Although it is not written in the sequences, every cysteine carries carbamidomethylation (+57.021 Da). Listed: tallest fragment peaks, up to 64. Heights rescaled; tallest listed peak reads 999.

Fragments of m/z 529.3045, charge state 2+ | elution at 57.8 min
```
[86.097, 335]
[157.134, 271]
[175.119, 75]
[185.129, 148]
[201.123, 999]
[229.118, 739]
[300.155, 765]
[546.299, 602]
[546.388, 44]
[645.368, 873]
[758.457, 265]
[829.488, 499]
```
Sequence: DIAIVGQSVR (prob. 0.99)
Theoretical neutral mass: 1056.5928 Da; Precursor error: +1.6 ppm; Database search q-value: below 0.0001; Neutral mass: 1056.594 Da
Matched peaks: 175.12 [y1 +R] | 546.30 [y5] | 645.37 [y6 +V] | 758.46 [y7 +I] | 829.49 [y8 +A] | 229.12 [b2 +DI] | 300.16 [b3 +A] | 201.12 [a2] | 157.13 [int. IA-CO] | 185.13 [int. IA] | 86.10 [imm. L/I]

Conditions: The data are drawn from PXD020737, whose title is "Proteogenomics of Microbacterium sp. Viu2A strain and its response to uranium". This sample is of Microbacterium sp. origin. The protease used was trypsin. Data were collected on Q Exactive HF.